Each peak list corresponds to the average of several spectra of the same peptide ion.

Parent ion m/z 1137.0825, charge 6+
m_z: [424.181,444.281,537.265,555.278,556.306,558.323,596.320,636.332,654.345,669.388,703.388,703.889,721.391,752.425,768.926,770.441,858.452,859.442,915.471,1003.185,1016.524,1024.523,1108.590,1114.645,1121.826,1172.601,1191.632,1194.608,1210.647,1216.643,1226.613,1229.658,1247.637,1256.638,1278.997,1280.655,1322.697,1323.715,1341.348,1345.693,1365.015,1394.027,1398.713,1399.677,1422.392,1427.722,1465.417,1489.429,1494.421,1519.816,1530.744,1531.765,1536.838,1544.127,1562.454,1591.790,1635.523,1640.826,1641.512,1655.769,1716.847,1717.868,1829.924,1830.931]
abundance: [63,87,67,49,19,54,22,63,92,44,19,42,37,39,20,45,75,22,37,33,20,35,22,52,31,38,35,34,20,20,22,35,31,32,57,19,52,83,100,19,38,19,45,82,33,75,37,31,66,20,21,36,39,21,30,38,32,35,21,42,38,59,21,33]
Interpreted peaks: 444.281 y4 | 558.323 y5 +N | 721.391 y6 +Y | 858.452 y7 +H | 1114.645 y9 +KK | 1229.658 y10 +D | 1530.744 y12 +WD | 1716.847 y13 +W | 1829.924 y14 +I | 915.471 y14^2 | 1003.185 y25^3 | 1216.643 y30^3 | 1341.348 y34^3 | 1365.015 y35^3 +A | 1427.722 y37^3 +ST | 1465.417 y38^3 +L | 1494.421 y39^3 +S | 1562.454 y41^3 +GF | 555.278 b6 | 654.345 b7 +V | 1108.590 b11 | 1322.697 b13 +TL | 1536.838 b15 +TL | 768.926 b15^2 | 1398.713 b27^2 | 703.388 y6-H2O | 424.181 b5-H2O | 537.265 b6-H2O | 636.332 b7-H2O | 1191.632 b12-H2O | 596.320 b12-H2O^2 | 703.889 b14-NH3^2 | 1519.816 b15-NH3 | 859.442 y7 iso1 | 1323.715 b13 iso1 | 1531.765 y12 iso1 | 1717.868 y13 iso1 | 1830.931 y14 iso1
Suggested sequence: ESGPALVKPTQTLTLTC[Carbamidomethyl]TFSGFSLSTAGMSVGWIRQPPGKALEWLADIWWDDKKHYNPSLK (0.90)
Molecular formula: C312H475N79O89S2

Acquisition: The fragments were produced by HCD.